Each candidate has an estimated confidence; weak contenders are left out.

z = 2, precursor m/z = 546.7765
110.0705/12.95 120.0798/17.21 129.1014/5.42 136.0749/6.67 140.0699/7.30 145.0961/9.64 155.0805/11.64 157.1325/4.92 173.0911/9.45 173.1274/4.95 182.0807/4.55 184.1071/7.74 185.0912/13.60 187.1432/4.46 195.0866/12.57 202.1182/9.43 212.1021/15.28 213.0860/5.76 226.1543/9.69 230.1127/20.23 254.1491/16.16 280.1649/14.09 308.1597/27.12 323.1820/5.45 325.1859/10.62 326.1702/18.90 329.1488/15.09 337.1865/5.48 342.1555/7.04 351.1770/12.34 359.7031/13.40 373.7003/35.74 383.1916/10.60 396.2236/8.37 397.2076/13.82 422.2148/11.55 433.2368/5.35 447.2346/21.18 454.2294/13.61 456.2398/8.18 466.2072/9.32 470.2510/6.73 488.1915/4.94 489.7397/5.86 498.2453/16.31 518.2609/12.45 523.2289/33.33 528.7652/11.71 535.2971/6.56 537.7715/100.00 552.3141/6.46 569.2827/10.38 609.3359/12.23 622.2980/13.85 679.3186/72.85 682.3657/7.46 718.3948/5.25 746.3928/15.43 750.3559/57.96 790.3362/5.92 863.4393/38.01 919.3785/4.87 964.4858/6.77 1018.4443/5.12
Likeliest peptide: QTLAGVGHFY
Estimated confidence: confident
Mods: none
Molecular formula: C51H73N13O14
Matched intensity: 68%
Neutral mass: 1091.538 Da
Peptide ends: one end was not made by the enzyme
Stretches of unproven order: none
Identified fragments: immonium H = 110.07, immonium F = 120.08, immonium Y = 136.07, y1 = 182.08, int. GH = 195.09, a2 = 202.12, b2-H2O = 212.10, b2-NH3 = 213.09, b2 = 230.11, b3-H2O = 325.19, b3-NH3 = 326.17, y2 = 329.15, int. GHF = 342.16, int. GVGH = 351.18, b8-H2O^2+ = 373.70, b4-H2O = 396.22, b4-NH3 = 397.21, b9-H2O^2+ = 447.23, b5-NH3 = 454.23, b9^2+ = 456.24, y3 = 466.21, y4 = 523.23, parent-H2O^2+ = 537.77, b6-H2O = 552.31, b7-H2O = 609.34, y5 = 622.30, y6 = 679.32, b8-H2O = 746.39, y7 = 750.36, y8 = 863.44, y9 = 964.49

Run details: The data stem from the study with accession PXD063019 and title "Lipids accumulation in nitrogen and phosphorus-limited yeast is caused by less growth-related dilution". Species in the dataset: Yarrowia lipolytica and Rhodotorula toruloides. Recorded for this sample: strain: IFO0880; material: cells; method: label-free data-dependent acquisition, Orbitrap Fusion Lumos. Proteins were proteolysed with trypsin. For these spectra the fragmentation method was HCD.